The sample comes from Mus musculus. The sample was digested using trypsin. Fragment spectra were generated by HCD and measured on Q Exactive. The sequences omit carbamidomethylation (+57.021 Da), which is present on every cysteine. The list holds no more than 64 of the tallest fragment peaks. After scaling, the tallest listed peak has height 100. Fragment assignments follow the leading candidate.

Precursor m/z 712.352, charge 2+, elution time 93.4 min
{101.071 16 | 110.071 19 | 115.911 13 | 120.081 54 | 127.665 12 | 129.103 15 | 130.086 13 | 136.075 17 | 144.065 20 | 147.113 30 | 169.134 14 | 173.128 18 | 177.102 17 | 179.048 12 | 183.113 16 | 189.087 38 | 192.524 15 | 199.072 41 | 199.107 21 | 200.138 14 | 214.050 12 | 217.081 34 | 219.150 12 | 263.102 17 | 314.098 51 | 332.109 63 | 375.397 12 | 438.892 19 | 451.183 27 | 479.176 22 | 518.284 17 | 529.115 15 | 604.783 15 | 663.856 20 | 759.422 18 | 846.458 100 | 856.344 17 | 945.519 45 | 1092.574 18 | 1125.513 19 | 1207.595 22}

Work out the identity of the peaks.
y1 +K at 147.11; y4 +EEL at 518.28; y6 +LQ at 759.42; y7 +S at 846.46; y8 +V at 945.52; y9 +F at 1092.57; b2 +DT at 217.08; b3 +D at 332.11; b4 +F at 479.18; y1-18 at 129.10; y1-17 at 130.09; b2-18 at 199.07; b3-18 at 314.10; a2 at 189.09; a4 at 451.18; DF internal at 263.10; immonium Q at 101.07; immonium F at 120.08

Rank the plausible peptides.
1) DTDFVSLQEELK [high, 99%]

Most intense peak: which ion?
The peak at m/z 846.458 is the ion y7, which here means the last 7 residues (SLQEELK), charge 1+.

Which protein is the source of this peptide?
Sarcolemmal membrane-associated protein (Slmap, Q3URD3), residues 616 to 627.